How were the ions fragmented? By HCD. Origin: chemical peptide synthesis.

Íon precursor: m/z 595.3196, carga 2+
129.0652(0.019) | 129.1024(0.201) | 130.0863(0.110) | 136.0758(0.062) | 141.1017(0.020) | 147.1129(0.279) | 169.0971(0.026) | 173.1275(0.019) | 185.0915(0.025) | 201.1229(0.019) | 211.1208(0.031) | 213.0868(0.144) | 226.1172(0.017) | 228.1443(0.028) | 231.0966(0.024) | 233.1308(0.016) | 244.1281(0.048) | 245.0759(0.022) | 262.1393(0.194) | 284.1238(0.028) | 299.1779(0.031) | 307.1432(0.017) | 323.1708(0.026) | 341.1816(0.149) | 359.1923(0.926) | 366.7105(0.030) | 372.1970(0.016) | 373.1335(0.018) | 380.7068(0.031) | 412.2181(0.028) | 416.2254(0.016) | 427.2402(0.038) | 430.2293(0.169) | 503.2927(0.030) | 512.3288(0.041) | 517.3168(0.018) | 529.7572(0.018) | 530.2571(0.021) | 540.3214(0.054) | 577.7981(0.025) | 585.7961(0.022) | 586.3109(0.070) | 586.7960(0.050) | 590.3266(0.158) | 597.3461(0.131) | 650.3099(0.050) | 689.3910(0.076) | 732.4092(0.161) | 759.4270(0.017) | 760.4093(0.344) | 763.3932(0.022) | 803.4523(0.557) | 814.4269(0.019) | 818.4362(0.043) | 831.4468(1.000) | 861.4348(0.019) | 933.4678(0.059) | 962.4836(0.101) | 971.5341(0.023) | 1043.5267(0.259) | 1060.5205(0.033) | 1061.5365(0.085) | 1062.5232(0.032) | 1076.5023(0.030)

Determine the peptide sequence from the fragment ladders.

The precursor sits at m/z 595.3196 with charge 2+, so the neutral mass is 1188.625 Da.

y ladder from the C-terminus, baseline water + proton = 19.018:
y1 147.1129: +128.0951 = K
y2 262.1393: +115.0264 = D
y3 359.1923: +97.0530 = P
y4 430.2293: +71.0370 = A
y6 650.3099: +220.0806 = a gap that could be G + Y
y7 763.3932: +113.0833 = L/I
y9 962.4836: +199.0904 = a gap that could be A + Q
From the end of the y ladder to the whole peptide (MH+): 227.15 = a gap that could be A + R, or K + V

b series, reading in from the N-terminus, initial value a proton (1.007):
b2 228.1443: +227.1370 = a gap that could be A + R, or L/I + N, or Q + V
b3 299.1779: +71.0336 = A
b4 427.2402: +128.0623 = Q
b5 540.3214: +113.0812 = L/I
b6 597.3461: +57.0247 = G
b7 760.4093: +163.0632 = Y
b8 831.4468: +71.0375 = A
b10 1043.5267: +212.0799 = a gap that could be D + P
From the last b ion to the whole peptide (MH+, less water): 128.09 = K

Reading, N- to C-terminus: <gap 227.1370>AQLGYAPDK (unresolved stretches are given as masses). L stands for leucine or isoleucine, which have the same mass.

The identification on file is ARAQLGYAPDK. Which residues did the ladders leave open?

The gap of 227.1370 is AR, calculated 227.138.
Whole peptide: calculated 1188.625 Da, measured 1188.625.

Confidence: secure
Peak assignments:
129.1024: y1-H2O
130.0863: y1-NH3
136.0758: immonium Y
141.1017: internal AP-CO
147.1129: y1
169.0971: internal AP
185.0915: internal PD-CO
211.1208: b2-NH3
213.0868: internal PD
228.1443: b2
244.1281: y2-H2O
262.1393: y2
284.1238: internal APD
299.1779: b3
341.1816: y3-H2O
359.1923: y3
372.1970: b7-NH3(2+)
380.7068: b7(2+)
412.2181: y4-H2O
416.2254: b8(2+)
427.2402: b4
430.2293: y4
512.3288: a5
540.3214: b5
586.3109: parent-H2O(2+)
586.7960: parent-NH3(2+)
597.3461: b6
650.3099: y6
732.4092: a7
760.4093: b7
763.3932: y7
803.4523: a8
814.4269: b8-NH3
831.4468: b8
962.4836: y9
1043.5267: b10